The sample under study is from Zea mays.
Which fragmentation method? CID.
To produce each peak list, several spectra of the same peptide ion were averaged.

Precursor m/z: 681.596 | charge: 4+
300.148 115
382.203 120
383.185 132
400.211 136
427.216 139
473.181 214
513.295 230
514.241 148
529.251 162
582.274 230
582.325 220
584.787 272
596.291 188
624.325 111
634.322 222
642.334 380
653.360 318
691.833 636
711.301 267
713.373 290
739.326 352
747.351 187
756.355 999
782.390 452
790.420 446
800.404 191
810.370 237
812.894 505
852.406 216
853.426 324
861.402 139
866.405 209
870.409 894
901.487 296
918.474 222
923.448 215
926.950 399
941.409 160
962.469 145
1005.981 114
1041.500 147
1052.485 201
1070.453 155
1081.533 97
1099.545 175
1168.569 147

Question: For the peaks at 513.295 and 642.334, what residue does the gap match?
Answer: The residue mass of glutamate (E) is 129.043, which matches the gap of 129.039.

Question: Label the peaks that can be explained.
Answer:
* 582.325 = y6
* 653.360 = y7 +A
* 790.420 = y8 +H
* 918.474 = y9 +Q
* 1081.533 = y10 +Y
* 1168.569 = y11 +S
* 584.787 = y11^2
* 634.322 = y12^2 +V
* 691.833 = y13^2 +D
* 756.355 = y14^2 +E
* 812.894 = y15^2 +I
* 870.409 = y16^2 +D
* 926.950 = y17^2 +L
* 962.469 = y18^2 +A
* 1005.981 = y19^2 +S
* 1041.500 = y20^2 +A
* 400.211 = b4
* 513.295 = b5 +L
* 642.334 = b6 +E
* 713.373 = b7 +A
* 800.404 = b8 +S
* 1099.545 = b11 +ALD
* 747.351 = y14-18^2
* 861.402 = y16-18^2
* 382.203 = b4-18
* 383.185 = b4-17
* 624.325 = b6-18
* 782.390 = b8-18
* 853.426 = b9-18
* 300.148 = internal-ALD
* 473.181 = internal-DIED

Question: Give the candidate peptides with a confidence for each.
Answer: LQSALEASALDIEDVSYQHAGHAAVK
Match confidence: 99%
Alternatives: none